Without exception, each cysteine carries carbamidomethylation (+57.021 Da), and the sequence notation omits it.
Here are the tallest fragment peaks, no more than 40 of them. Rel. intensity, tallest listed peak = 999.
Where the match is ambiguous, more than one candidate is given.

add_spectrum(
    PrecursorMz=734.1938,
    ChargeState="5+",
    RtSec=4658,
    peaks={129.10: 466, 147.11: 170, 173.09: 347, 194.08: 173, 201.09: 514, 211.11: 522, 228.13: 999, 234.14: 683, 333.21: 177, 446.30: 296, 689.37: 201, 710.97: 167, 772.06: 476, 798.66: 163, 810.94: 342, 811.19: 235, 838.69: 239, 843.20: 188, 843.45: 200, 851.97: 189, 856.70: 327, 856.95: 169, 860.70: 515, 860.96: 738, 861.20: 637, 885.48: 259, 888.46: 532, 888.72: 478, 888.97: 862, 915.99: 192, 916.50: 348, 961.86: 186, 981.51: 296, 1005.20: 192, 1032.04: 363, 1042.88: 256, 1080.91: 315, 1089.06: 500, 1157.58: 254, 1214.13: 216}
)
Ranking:
1. VQAELDETKIILHNTMESLLERGEKLDDLVSK - probable
Elemental formula: C158H268N42O55S | Calculated mass: 3665.9186 Da | Precursor error: +3.8 ppm | Explained intensity: 41% | Protein match: Synaptobrevin homolog YKT6 (YKT6, O15498) | Location: 142-173 | Measured neutral mass: 3665.933 Da | Stretches of unproven order: V1-Q2, A3-L5, D6-I11, E17-D28
Annotation: y(1)-H2O (129.10), y(1) (147.11), b(2)-NH3 (211.11), b(2) (228.13), y(2) (234.14), y(3) (333.21), y(4) (446.30), y(20)(3+) (772.06), y(16)(2+) (915.99), y(17)(2+) (981.51), y(18)(2+) (1032.04), y(27)(3+) (1042.88), y(19)(2+) (1089.06), y(20)(2+) (1157.58), y(21)(2+) (1214.13)

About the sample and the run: Species sampled: Homo sapiens. Recorded for this sample: clinical group: histologically normal; time: fetal; material: testis; extract: basic reversed-phase peptide fractionation; method: basic reversed-phase fractionation, LTQ Orbitrap Elite; fraction: 22. Cleaved with trypsin. For these spectra the fragmentation method was HCD.